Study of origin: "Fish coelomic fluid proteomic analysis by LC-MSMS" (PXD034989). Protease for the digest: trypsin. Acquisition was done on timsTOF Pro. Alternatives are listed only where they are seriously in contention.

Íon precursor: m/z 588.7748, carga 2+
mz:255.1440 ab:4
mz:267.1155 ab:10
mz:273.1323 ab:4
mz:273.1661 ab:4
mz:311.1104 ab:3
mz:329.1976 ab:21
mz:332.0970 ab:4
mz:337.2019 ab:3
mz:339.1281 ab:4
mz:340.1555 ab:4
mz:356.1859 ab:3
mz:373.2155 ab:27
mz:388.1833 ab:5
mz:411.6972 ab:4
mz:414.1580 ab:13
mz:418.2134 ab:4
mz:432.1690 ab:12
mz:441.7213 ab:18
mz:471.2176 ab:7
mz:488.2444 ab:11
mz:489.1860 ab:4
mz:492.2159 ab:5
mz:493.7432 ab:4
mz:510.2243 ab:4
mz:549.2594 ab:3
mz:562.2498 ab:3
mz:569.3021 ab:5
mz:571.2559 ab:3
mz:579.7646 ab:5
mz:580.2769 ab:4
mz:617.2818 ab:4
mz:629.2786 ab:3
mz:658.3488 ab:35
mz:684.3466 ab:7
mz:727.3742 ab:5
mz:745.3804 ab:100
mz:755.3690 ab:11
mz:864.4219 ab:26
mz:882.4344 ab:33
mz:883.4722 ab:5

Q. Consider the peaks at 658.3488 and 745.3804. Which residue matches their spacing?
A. For a gap of 87.0316, the match is serine (S), with residue mass 87.0320.

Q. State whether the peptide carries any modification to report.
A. No modifications to list.

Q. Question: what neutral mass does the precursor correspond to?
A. 1175.535 Da, calculated as (m/z − 1.00728) × 2.

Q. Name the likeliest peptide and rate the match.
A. MYHSAVDTPR
Match confidence: 99%

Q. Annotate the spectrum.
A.
m/z 745.3804: y7+
m/z 658.3488: y6+
m/z 882.4344: y8+
m/z 373.2155: y3+
m/z 864.4219: y8-H2O+
m/z 441.7213: y8++
m/z 414.1580: b3-H2O+
m/z 432.1690: b3+
m/z 488.2444: y4+
m/z 267.1155: a2+
m/z 471.2176: y4-NH3+
m/z 579.7646: prec-H2O++
m/z 727.3742: y7-H2O+
m/z 569.3021: y5-H2O+
m/z 255.1440: y2-NH3+
m/z 356.1859: y3-NH3+